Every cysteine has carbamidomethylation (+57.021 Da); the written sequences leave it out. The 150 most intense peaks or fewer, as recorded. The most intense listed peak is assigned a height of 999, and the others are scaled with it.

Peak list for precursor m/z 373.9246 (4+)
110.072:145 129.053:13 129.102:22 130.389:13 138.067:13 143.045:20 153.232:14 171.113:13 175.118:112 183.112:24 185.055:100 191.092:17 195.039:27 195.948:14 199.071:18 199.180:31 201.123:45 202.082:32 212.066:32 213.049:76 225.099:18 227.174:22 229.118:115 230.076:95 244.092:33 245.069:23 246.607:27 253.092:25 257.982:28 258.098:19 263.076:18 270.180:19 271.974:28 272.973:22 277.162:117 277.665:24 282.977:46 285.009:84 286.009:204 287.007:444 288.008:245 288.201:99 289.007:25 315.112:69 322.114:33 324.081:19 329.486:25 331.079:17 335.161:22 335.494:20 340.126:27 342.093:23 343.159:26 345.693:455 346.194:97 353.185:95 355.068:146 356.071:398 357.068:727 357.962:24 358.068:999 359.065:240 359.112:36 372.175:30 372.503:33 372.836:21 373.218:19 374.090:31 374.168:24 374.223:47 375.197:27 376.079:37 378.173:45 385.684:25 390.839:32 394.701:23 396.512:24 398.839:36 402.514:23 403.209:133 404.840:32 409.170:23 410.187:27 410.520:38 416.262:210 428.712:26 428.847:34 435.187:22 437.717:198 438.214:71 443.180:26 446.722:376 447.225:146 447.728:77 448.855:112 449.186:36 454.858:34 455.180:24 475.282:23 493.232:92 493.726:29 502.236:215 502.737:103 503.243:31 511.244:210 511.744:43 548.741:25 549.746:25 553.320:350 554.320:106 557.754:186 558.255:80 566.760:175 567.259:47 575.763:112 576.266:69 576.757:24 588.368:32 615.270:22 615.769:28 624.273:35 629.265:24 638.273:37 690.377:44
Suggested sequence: LDNEESDHHQLR (prob. 99%)
Formula: C60H93N21O24
Calculated mass: 1491.6702 Da
Taxon: Homo sapiens
Neutral mass: 1491.669 Da
Residues whose order the peaks leave open: L1-D2
Identified fragments: 345.693 y5²⁺, 446.722 y7²⁺, 553.320 y4, 502.236 y8-H2O²⁺, 511.244 y8²⁺, 416.262 y3, 437.717 y7-H2O²⁺, 566.760 y9-H2O²⁺, 447.225 y7²⁺+i, 110.072 imm. H, 403.209 y6²⁺, 277.162 y4²⁺, 229.118 b2, 175.118 y1, 575.763 y9²⁺, 554.320 y4+i, 502.737 y8-H2O²⁺+i, 288.201 y2, 346.194 y5²⁺+i, 447.728 y7²⁺+2i, 576.266 y9²⁺+i, 567.259 y9-H2O²⁺+i, 201.123 a2, 690.377 y5, 511.744 y8²⁺+i, 624.273 y10-NH3²⁺, 322.114 int(SDH-H2O), 503.243 y8-H2O²⁺+2i, 340.126 int(SDH), 343.159 b3, 277.665 y4²⁺+i, 455.180 b4-NH3

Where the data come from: This one is from Homo sapiens. The data were collected using HCD fragmentation.